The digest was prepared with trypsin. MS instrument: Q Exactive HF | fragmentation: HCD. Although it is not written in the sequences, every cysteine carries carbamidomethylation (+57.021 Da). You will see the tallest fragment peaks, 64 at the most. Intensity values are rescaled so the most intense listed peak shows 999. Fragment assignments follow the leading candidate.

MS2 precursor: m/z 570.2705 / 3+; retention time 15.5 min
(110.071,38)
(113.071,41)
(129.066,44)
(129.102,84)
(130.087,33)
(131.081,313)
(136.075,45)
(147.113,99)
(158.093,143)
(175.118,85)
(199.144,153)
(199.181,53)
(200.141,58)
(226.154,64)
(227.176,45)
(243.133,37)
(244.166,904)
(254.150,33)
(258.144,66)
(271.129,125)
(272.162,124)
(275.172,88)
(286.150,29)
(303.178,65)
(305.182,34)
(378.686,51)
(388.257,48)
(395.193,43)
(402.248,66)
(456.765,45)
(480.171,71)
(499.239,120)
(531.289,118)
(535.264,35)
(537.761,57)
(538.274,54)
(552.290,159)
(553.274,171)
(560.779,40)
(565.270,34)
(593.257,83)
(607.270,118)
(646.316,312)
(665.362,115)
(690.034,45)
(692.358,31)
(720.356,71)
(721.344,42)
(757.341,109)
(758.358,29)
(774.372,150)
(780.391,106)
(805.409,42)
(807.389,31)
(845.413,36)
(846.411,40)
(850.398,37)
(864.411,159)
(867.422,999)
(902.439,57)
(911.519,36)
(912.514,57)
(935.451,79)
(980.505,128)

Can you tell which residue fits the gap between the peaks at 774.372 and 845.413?
The interval measures 71.041 and matches alanine (A), residue mass 71.037.

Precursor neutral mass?
Neutral mass: 1707.790 Da; formula: (m/z − 1.00728) × 3.

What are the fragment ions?
175.12	y1 +R
303.18	y2 +Q
402.25	y3 +V
531.29	y4 +E
646.32	y5 +D
774.37	y6 +Q
845.41	y7 +A
902.44	y8 +G
607.27	b5
720.36	b6 +L
807.39	b7 +S
864.41	b8 +G
935.45	b9 +A
158.09	y1-NH3
286.15	y2-NH3
378.69	y6-H2O²⁺
395.19	b7-H2O²⁺
692.36	a6
258.14	int LSG

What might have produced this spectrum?
KFDSELSGAQDEVQR
Match probability: 90%
Lower-ranked matches: none close